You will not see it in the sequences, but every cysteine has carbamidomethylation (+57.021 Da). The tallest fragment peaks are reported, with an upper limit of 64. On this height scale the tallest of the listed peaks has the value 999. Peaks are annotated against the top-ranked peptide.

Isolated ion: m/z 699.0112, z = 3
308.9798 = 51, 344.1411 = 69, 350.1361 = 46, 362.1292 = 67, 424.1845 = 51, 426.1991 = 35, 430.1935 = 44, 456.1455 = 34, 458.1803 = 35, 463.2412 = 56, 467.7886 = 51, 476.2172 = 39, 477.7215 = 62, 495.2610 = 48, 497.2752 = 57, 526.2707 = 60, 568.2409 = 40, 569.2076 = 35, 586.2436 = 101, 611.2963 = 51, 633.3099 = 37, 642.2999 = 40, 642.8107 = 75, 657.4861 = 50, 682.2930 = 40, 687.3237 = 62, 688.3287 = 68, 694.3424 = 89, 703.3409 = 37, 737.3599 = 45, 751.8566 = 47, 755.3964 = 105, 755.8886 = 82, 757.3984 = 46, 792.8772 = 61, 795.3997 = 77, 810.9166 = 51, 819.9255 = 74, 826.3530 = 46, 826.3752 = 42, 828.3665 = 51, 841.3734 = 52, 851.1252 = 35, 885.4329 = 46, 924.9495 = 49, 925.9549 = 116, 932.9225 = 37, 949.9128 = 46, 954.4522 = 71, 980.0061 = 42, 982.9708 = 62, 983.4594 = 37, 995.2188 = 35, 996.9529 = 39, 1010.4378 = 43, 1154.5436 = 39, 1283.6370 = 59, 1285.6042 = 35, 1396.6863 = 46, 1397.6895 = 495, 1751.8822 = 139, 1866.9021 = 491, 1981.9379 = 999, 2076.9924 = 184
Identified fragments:
mz,ion
495.2610,y4
826.3530,y7
954.4522,y8
477.7215,y8^2+
1283.6370,y11
642.2999,y11^2+
1396.6863,y12
755.3964,y13^2+
1751.8822,y15
1866.9021,y16
1981.9379,y17
344.1411,b3
458.1803,b4
586.2436,b5
633.3099,y11-18^2+
810.9166,y14-17^2+
924.9495,y16-18^2+
982.9708,y17-17^2+
568.2409,b5-18
682.2930,b6-17
795.3997,b7-17
430.1935,a4
350.1361,internal SDF
Candidates, best first:
1) IDDNQLIESIKESDFSNK (prob. 99%)
Elemental formula: C89H143N23O35 | Monoisotopic mass: 2094.0117 Da | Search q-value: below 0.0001 | Species: Flavobacterium johnsoniae | Order taken from the database: E8-I10, E12-D14, F15-K18

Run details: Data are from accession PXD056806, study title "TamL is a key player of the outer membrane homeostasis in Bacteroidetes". Sample: Flavobacterium johnsoniae. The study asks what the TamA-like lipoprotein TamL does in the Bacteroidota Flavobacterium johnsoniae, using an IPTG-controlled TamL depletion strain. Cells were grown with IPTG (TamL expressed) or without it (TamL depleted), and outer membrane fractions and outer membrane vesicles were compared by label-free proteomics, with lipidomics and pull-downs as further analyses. Proteins were cut into peptides with trypsin. Instrument of acquisition: timsTOF Pro.